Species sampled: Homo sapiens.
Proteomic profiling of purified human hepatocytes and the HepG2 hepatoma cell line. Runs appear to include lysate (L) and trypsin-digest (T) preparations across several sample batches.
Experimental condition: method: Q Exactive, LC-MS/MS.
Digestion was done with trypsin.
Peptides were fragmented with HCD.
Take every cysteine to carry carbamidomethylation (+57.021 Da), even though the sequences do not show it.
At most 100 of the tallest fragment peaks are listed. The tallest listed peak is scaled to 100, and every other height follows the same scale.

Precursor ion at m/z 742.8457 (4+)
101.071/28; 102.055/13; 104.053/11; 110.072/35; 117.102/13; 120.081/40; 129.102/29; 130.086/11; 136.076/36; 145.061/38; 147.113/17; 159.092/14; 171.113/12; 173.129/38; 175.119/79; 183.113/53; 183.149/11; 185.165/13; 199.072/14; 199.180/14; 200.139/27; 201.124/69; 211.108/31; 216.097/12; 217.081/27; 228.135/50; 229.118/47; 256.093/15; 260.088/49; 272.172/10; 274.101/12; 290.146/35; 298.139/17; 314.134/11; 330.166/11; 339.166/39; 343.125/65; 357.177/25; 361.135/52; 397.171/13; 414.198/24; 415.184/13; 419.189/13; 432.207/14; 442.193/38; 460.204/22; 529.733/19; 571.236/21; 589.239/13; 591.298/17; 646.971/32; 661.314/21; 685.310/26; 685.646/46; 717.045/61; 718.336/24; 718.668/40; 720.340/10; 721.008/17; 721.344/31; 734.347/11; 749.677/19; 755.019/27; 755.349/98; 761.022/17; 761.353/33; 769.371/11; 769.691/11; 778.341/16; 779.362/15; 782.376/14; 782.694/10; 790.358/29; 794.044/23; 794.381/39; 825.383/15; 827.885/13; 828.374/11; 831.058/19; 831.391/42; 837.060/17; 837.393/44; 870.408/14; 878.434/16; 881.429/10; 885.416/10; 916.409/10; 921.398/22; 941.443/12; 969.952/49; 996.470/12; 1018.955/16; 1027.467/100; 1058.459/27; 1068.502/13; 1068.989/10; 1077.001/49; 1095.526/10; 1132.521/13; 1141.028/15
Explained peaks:
175.119  y1
290.146  y2
419.189  y3
661.314  y5
790.358  y6
921.398  y7
1058.459  y8
529.733  y8²⁺
778.341  y12²⁺
827.885  y13²⁺
941.443  y15²⁺
969.952  y16²⁺
646.971  y16³⁺
1027.467  y17²⁺
685.310  y17³⁺
1077.001  y18²⁺
718.336  y18³⁺
1141.028  y19²⁺
761.022  y19³⁺
794.044  y20³⁺
837.060  y21³⁺
145.061  b2
260.088  b3
361.135  b4
460.204  b5
1018.955  y17-NH3²⁺
1132.521  y19-NH3²⁺
343.125  b4-H2O
442.193  b5-H2O
571.236  b6-H2O
432.207  a5
256.093  int. GDT-H2O
274.101  int. GDT
330.166  int. TVE
339.166  int. EVQ-H2O
357.177  int. EVQ
101.071  immonium Q
102.055  immonium E
104.053  immonium M
110.072  immonium H
685.646  y17³⁺+i
718.668  y18³⁺+i
761.353  y19³⁺+i
794.381  y20³⁺+i
837.393  y21³⁺+i
Best match: SGDTVEVQVN[Deamidated]GNLVREPDHMELEEDR (99%)
Theoretical neutral mass: 2967.3516 Da; Error: +0.7 ppm; Explained intensity: 53%; Backbone bonds with an ion: 19 of 25; Organism: Homo sapiens; Observed mass: 2967.354 Da